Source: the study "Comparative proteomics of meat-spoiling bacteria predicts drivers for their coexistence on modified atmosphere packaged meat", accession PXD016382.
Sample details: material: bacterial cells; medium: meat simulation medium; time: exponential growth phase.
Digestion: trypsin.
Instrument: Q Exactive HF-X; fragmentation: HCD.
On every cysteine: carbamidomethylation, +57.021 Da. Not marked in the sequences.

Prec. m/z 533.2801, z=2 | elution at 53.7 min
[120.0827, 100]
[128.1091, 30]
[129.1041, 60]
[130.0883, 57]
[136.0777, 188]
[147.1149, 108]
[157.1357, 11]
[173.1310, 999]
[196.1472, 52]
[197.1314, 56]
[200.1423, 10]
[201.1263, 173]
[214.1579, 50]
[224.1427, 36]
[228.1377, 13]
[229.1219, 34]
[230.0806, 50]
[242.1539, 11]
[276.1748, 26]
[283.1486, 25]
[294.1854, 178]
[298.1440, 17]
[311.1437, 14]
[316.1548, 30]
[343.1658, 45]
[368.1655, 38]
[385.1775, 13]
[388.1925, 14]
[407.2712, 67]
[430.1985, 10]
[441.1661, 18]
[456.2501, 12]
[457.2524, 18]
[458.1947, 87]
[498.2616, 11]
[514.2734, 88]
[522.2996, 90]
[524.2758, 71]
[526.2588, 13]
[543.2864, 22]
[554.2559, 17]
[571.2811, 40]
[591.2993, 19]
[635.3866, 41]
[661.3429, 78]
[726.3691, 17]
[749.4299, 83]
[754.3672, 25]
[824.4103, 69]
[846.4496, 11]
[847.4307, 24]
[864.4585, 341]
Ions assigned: 147.1149: y1, 294.1854: y2, 457.2524: y3, 514.2734: y4, 661.3429: y5, 824.4103: y6, 242.1539: b2, 129.1041: y1-H2O, 130.0883: y1-NH3, 276.1748: y2-H2O, 224.1427: b2-H2O, 388.1925: b3-NH3, 591.2993: b5-H2O, 754.3672: b6-H2O, 214.1579: a2, 524.2758: p-H2O 2+, 368.1655: int. YFG, 120.0827: F immonium, 136.0777: Y immonium
Top candidate: QLYFGYFK
Certainty: 99%
Formula: C55H72N10O12
Calculated monoisotopic mass: 1064.5331 Da
Share of listed intensity explained: 33%
Cleavages seen: 6 of 7
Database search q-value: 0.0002
Neutral mass: 1064.546 Da
Order not shown by the fragments: Q1-L2
Apparently also in the isolation window: SLDNIDLFK, 2+, precursor 532.79. Ions: 201.1263: b2, 316.1548: b3, 407.2712: y3, 430.1985: b4, 522.2996: y4, 543.2864: b5, 635.3866: y5, 749.4299: y6, 864.4585: y7